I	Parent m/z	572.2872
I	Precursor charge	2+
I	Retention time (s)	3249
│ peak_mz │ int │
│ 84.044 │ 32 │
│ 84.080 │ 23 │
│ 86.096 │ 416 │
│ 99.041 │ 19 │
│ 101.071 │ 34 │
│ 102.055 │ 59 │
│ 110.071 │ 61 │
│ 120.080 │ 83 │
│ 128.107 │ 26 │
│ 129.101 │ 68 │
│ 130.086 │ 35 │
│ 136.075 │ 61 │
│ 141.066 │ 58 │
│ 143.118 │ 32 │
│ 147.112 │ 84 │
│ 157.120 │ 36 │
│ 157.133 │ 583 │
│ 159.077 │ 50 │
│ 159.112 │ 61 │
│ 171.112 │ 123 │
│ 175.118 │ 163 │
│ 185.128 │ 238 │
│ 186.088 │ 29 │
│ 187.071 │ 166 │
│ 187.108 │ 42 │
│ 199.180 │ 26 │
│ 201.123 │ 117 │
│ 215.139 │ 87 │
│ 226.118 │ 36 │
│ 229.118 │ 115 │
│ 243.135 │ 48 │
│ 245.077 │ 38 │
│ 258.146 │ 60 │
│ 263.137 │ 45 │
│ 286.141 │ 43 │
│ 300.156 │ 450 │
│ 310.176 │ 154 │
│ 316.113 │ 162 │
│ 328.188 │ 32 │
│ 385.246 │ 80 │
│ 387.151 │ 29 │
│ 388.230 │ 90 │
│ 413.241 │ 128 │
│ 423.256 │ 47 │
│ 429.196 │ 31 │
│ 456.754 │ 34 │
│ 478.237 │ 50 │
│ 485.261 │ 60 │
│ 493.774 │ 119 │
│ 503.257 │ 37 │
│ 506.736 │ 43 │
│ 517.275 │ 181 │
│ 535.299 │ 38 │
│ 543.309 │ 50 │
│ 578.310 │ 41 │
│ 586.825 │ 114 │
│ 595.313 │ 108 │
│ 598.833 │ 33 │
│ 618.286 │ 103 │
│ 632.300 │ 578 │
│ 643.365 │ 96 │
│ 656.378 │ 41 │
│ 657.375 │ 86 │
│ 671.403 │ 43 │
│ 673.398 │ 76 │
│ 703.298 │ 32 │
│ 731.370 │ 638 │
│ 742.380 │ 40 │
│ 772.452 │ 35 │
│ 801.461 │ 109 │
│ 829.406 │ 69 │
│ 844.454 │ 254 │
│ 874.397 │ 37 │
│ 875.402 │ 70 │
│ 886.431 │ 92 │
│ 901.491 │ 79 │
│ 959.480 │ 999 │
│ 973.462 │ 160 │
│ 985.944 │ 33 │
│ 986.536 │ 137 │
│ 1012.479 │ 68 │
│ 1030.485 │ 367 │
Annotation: y1 147.11, y2 310.18, y3 423.26, y5 595.31, y6 742.38, y7 829.41, y8 886.43, y9 973.46, y10 1030.49, b2 171.11, b3 258.15, y1-H2O 129.10, y1-NH3 130.09, y9-H2O²⁺ 478.24, y10-H2O 1012.48, y10-H2O²⁺ 506.74, b8-H2O 703.30, a2 143.12, int GDI 286.14, imm(K-NH3) 84.08, imm(L/I) 86.10, imm(F) 120.08, imm(Y) 136.08
Candidate: IGSGSFGDIYK 99%
PTMs: none; Formula: C52H78N12O17; Theoretical neutral mass: 1142.5608 Da; Species: Toxoplasma gondii; Residues the ladder does not order: G7-D8
Probably mixed in: AIDLVDEAAAR (2+, m/z 572.31): y1 175.12, b2 185.13, b3 300.16, y4 388.23, b4 413.24, y5 517.28, y6 632.30, y7 731.37, y8 844.45, y9 959.48

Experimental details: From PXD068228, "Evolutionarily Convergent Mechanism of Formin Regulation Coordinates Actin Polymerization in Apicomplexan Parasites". Sample organism: Toxoplasma gondii ME49. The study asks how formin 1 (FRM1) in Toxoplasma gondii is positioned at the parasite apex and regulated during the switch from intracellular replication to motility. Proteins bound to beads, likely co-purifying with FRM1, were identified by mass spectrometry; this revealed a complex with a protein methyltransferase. The sample: strain: ME49; extract: in-gel tryptic digest. Proteolytic enzyme: trypsin. Acquisition was done on Orbitrap Eclipse.